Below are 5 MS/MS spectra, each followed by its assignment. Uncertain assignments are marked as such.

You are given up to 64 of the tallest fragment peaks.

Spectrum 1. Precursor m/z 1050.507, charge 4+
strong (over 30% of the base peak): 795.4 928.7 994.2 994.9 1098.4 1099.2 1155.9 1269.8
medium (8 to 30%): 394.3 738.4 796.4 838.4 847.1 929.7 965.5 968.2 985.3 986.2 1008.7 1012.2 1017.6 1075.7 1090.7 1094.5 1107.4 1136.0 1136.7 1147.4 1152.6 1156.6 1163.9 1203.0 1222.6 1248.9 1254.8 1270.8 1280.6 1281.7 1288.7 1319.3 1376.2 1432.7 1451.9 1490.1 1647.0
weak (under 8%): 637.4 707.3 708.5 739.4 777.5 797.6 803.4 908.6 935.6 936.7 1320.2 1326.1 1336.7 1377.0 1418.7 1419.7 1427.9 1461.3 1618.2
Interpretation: FLYDDNQRVEPEWYMPIIPMVLINGAEGIGTGWSC(+57.02)K (confidence 99%)
Monoisotopic mass: 4198.0002 Da; Backbone bonds with an ion: 17 of 35; Taxon: Gallus gallus
Fragment annotation:
  394.3 y3
  637.4 y5
  738.4 y6
  795.4 y7
  908.6 y8
  965.5 y9
  1094.5 y10
  1222.6 y12
  1336.7 y13
  1107.4 y21^2
  1280.6 b10
  847.1 b13^2
  928.7 b14^2
  994.2 b15^2
  1155.9 b18^2
  1269.8 b20^2
  1319.3 b21^2
  1376.2 b22^2
  1618.2 b27^2
  777.5 y7-H2O
  936.7 y18-H2O^2
  739.4 y6 iso1
  796.4 y7 iso1
  1281.7 b10 iso1

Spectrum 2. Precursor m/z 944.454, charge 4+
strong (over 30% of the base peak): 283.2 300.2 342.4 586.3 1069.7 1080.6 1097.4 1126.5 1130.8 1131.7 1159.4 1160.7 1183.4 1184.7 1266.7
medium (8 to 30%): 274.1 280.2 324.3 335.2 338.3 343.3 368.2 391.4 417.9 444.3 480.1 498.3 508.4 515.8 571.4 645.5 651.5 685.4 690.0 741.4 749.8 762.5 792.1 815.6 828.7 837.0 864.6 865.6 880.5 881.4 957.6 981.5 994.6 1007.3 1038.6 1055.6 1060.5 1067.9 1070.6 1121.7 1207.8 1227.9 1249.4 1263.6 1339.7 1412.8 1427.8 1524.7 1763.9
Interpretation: NNASTDYDLSDKSINPLGGFVHYGEVTNDFIMLK (confidence 90%)
Monoisotopic mass: 3773.7883 Da; Backbone bonds with an ion: 11 of 33
Fragment annotation:
  391.4 y3
  651.5 y5
  880.5 y7
  981.5 y8
  1080.6 y9
  1266.7 y11
  1126.5 y20^2
  1159.4 y31^3
  300.2 b3
  881.4 b8
  994.6 b9
  1524.7 b14
  1055.6 b20^2
  1412.8 y12-NH3
  283.2 b3-NH3
  586.3 b6-NH3

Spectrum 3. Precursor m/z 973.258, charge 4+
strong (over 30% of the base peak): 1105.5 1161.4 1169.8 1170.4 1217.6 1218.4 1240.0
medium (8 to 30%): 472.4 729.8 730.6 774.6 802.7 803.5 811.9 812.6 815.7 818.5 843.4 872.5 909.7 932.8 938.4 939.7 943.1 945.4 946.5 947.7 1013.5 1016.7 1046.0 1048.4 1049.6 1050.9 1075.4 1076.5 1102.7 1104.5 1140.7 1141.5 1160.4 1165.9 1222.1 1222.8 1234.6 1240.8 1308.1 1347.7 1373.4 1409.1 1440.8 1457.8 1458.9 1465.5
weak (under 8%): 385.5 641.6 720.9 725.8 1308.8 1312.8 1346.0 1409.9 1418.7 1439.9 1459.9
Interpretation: LLVVTDPRADHQPLTEASYVNIPTIALC(+57.02)NTDSPLR (confidence 85%)
Monoisotopic mass: 3889.0044 Da; Backbone bonds with an ion: 6 of 34
Fragment annotation:
  385.5 y3
  472.4 y4
  1075.4 y9
  1457.8 y13
  1222.1 y33^3
  641.6 b6
  811.9 b22^3
  945.4 y8-NH3
  1439.9 y13-H2O
  1217.6 b11 or b22^2
  946.5 y8-NH3 iso1

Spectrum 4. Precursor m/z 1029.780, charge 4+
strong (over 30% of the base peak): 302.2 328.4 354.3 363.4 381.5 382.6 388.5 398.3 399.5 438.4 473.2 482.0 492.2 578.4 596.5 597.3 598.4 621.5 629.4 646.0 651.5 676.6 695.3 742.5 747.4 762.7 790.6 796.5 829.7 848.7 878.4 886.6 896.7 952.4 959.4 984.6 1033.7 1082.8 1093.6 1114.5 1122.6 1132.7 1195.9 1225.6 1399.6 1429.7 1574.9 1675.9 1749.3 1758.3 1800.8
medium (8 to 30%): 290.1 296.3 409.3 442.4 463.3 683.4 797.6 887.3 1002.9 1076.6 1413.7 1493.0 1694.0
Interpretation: WASQC(+57.02)LASDIPIDTLESNLQHLSVLELADTTVLTPHK (confidence 90%)
Monoisotopic mass: 4115.0885 Da; Backbone bonds with an ion: 8 of 36
Fragment annotation:
  381.5 y3
  896.7 y8
  1082.8 y10
  1195.9 y11
  887.3 y24^3
  1493.0 y27^2
  473.2 b4
  409.3 b7^2
  1132.7 b10
  363.4 y3-H2O

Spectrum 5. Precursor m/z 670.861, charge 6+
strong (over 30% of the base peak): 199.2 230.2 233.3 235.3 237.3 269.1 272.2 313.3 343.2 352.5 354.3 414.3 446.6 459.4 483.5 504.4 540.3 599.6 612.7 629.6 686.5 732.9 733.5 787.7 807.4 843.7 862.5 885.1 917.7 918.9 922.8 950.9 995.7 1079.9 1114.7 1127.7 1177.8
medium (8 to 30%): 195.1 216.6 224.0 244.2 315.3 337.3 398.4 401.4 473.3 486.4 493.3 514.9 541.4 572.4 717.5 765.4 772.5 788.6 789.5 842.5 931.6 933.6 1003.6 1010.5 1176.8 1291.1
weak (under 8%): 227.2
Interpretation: unknown

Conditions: Taxonomy: Gallus gallus. The study uses SILAC-based quantitative proteomics to characterise the protein composition of the mitotic chromosome scaffold in chicken cells. Heavy-labelled (Arg10/Lys8) and light samples are mixed and measured together, so each run holds several conditions. SILAC labelling (Arg10, Lys8), chromosome scaffold isolation; LC-MS/MS on LTQ Orbitrap Velos with CID and ion trap MS2. Cleavage enzyme: trypsin. Recorded on LTQ Orbitrap Velos. Expect fragment mass errors of up to 0.5 m/z.